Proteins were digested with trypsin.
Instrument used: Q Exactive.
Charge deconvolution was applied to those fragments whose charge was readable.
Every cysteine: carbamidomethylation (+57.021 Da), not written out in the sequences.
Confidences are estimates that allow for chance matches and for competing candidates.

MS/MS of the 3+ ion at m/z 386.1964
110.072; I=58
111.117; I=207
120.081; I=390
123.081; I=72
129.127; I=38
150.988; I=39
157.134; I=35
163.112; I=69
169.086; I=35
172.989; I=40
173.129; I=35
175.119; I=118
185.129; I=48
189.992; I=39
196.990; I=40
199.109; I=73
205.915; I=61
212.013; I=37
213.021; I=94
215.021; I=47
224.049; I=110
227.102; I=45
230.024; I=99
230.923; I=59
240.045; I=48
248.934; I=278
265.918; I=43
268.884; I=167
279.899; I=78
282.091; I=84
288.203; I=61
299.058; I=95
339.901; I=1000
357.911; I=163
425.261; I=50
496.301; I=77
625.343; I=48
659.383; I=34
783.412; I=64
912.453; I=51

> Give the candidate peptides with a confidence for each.
1) FPESAEAHIR | confident, 99%

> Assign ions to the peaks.
mz,ion
110.072,imm(H)
120.081,imm(F)
175.119,y1
288.203,y2
425.261,y3
496.301,y4
625.343,y5
783.412,y7
912.453,y8

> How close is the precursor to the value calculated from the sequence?
From the calculated m/z, 386.1964, an error of +0.1 ppm follows.

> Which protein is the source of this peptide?
Large ribosomal subunit protein uL1 (rplA, Q31QK4), residues 38 to 47 (other genes whose proteins hold it: 1).

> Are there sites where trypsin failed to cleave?
None.

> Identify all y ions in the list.
y1, y2, y3, y4, y5, y7 and y8.